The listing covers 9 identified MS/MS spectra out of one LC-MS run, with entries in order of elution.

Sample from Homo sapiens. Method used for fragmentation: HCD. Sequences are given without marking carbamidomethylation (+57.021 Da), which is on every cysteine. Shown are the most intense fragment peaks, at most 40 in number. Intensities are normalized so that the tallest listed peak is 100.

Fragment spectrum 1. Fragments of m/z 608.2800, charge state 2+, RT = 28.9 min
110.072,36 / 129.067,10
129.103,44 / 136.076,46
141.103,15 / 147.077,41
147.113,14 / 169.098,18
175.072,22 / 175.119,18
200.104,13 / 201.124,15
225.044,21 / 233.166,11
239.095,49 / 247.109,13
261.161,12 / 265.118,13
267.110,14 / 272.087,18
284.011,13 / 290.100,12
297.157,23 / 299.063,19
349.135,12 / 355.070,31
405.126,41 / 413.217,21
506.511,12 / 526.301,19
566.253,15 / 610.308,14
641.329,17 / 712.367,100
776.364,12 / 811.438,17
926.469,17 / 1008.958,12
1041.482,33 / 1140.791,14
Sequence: SSDN[+0.9840]VADLHEK
Probability correct: 99%
Fragment annotation: 110.072 immonium H, 129.103 y1-18, 147.077 a2, 147.113 y1, 175.072 b2, 267.110 internal HE, 272.087 b3-18, 290.100 b3, 405.126 b4, 413.217 y3, 526.301 y4, 641.329 y5, 712.367 y6, 811.438 y7, 926.469 y8, 1041.482 y9

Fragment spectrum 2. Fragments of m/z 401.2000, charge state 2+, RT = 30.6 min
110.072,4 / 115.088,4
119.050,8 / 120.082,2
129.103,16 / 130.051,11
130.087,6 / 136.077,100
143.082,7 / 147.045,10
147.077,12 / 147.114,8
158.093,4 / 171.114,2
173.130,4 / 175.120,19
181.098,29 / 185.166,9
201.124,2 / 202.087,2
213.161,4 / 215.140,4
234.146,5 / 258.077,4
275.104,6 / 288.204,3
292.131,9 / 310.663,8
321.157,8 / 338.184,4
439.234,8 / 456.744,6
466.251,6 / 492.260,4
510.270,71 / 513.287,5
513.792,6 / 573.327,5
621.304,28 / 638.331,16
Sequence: YQATYR
Probability correct: 99%
Fragment annotation: 136.077 immonium Y, 158.093 y1-17, 175.120 y1, 275.104 b2-17, 292.131 b2, 310.663 y5-18(2+), 321.157 y2-17, 338.184 y2, 439.234 y3, 492.260 y4-18, 510.270 y4, 621.304 y5-17, 638.331 y5

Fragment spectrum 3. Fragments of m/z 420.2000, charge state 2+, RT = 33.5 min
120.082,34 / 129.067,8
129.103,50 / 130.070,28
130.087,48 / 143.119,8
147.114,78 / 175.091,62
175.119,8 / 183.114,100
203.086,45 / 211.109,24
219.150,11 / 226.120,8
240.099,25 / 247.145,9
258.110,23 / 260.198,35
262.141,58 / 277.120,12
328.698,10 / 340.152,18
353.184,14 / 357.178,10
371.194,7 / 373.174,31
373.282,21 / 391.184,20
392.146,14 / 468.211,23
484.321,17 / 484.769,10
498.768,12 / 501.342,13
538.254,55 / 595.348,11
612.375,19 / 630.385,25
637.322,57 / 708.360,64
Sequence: MAVFEDK
Probability correct: 90%
Fragment annotation: 120.082 immonium F, 129.103 y1-18, 130.087 y1-17, 147.114 y1, 175.091 a2, 203.086 b2, 219.150 internal VF-28, 247.145 internal VF, 262.141 y2, 277.120 internal FE, 373.174 y3-18, 391.184 y3, 392.146 internal FED, 538.254 y4, 637.322 y5, 708.360 y6

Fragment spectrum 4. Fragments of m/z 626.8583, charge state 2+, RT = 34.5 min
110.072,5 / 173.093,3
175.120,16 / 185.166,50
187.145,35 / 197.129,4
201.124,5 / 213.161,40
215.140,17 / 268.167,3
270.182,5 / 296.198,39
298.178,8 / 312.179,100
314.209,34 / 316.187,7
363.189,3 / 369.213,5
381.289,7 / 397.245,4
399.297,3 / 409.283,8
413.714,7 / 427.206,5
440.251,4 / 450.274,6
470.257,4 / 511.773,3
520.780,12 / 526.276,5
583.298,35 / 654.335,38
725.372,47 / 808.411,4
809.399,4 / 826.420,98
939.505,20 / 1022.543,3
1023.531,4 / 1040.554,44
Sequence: LVTITAAGVDHR
Probability correct: 99%
Fragment annotation: 110.072 immonium H, 173.093 internal TA, 175.120 y1, 185.166 a2, 187.145 internal TI-28, 197.129 internal TI-18, 201.124 internal VT, 213.161 b2, 215.140 internal TI, 296.198 b3-18, 298.178 internal TIT-18, 312.179 y2, 314.209 b3, 316.187 internal TIT, 363.189 y7(2+), 409.283 b4-18, 413.714 y8(2+), 427.206 y3, 470.257 y9(2+), 511.773 y10-18(2+), 520.780 y10(2+), 526.276 y4, 583.298 y5, 654.335 y6, 725.372 y7, 808.411 y8-18, 809.399 y8-17, 826.420 y8, 939.505 y9, 1022.543 y10-18, 1023.531 y10-17, 1040.554 y10

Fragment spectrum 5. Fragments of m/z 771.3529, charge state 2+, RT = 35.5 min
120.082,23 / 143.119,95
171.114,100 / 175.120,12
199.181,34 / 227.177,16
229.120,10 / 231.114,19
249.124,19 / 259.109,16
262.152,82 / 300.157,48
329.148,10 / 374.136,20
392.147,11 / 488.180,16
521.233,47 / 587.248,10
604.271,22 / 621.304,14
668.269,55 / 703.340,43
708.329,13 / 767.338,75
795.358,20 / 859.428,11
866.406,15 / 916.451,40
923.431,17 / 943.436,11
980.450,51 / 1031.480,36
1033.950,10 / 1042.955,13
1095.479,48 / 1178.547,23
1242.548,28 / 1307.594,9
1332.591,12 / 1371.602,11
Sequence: AVEFDGGVVM[+15.9949]GSDSR
Probability correct: 99%
Fragment annotation: 120.082 immonium F, 143.119 a2, 171.114 b2, 175.120 y1, 229.120 internal VE, 262.152 y2, 300.157 b3, 329.148 internal DGGV, 374.136 internal EFD-18, 392.147 internal EFD, 521.233 y5, 604.271 y6-64, 668.269 y6, 703.340 y7-64, 767.338 y7, 859.428 y9-64, 866.406 y8, 916.451 y10-64, 923.431 y9, 980.450 y10, 1031.480 y11-64, 1095.479 y11, 1178.547 y12-64, 1242.548 y12, 1307.594 y13-64, 1371.602 y13

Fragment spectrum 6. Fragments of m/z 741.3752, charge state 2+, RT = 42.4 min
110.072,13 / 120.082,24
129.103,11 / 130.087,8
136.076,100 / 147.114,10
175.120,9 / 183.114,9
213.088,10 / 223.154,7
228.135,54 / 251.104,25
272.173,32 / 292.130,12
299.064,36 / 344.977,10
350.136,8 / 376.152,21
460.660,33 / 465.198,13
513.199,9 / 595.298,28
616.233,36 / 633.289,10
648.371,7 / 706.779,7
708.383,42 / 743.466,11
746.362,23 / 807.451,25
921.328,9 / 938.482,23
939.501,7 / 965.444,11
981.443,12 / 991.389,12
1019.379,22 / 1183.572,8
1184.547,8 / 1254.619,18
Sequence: INANMMVLGHEPR
Probability correct: 99%
Fragment annotation: 110.072 immonium H, 175.120 y1, 228.135 b2, 272.173 y2, 595.298 y5, 708.383 y6, 807.451 y7, 938.482 y8, 1183.572 y10, 1254.619 y11

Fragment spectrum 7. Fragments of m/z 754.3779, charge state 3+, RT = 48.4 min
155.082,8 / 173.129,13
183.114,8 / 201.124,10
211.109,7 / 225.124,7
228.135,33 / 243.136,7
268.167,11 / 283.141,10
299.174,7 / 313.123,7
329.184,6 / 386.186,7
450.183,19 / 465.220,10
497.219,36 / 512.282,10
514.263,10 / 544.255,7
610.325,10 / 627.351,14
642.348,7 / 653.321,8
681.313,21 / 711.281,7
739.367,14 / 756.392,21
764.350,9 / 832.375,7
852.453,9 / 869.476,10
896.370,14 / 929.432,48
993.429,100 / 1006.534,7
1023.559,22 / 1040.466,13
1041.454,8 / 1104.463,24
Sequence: LNATNIELATVQPGQNFHM[+15.9949]F
Probability correct: 99%
Fragment annotation: 155.082 internal PG, 173.129 internal TV-28, 183.114 internal TV-18, 201.124 internal TV, 211.109 b2-17, 225.124 internal IE-18, 228.135 b2, 243.136 internal IE, 283.141 internal QPG, 299.174 b3, 313.123 y2, 329.184 internal TNI, 386.186 y3-64, 450.183 y3, 465.220 y8-64(2+), 497.219 y8(2+), 514.263 b5, 544.255 internal PGQNF, 610.325 b6-17, 627.351 b6, 681.313 internal PGQNFH, 739.367 b7-17, 756.392 b7, 832.375 y7-64, 852.453 b8-17, 869.476 b8, 896.370 y7, 929.432 y8-64, 993.429 y8, 1023.559 b10-18, 1104.463 y9-17

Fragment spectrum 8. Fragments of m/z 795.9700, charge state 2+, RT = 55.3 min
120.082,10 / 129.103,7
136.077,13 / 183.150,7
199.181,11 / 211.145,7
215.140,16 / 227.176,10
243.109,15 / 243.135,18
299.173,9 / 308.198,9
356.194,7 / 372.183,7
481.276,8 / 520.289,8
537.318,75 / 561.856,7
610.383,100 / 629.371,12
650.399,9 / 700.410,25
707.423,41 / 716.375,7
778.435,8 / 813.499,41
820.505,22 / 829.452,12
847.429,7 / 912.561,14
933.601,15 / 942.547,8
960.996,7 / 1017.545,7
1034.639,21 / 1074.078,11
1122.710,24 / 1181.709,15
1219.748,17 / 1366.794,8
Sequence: LEEPPLVLAAANVVR
Probability correct: 99%
Fragment annotation: 183.150 internal PL-28, 211.145 internal PL, 215.140 a2, 243.135 b2, 308.198 internal PPL, 356.194 internal AANV, 372.183 b3, 561.856 y11(2+), 610.383 y12(2+), 629.371 y6, 700.410 y7, 778.435 b7, 813.499 y8, 912.561 y9, 1122.710 y11, 1219.748 y12

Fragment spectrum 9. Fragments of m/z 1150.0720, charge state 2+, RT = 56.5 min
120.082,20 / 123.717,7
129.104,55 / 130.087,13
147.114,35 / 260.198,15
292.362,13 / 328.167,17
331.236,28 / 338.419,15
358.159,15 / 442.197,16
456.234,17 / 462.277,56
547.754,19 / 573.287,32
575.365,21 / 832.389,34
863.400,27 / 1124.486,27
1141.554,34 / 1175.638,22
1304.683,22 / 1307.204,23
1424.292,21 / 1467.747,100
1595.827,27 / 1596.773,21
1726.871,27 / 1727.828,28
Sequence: KSDLEMQYETLQEELMALK
Probability correct: 99%
Fragment annotation: 129.104 y1-18, 130.087 y1-17, 147.114 y1, 260.198 y2, 331.236 y3, 462.277 y4, 573.287 b5, 575.365 y5, 832.389 b7, 1124.486 b9, 1141.554 p-17(2+), 1175.638 y10, 1304.683 y11, 1467.747 y12, 1595.827 y13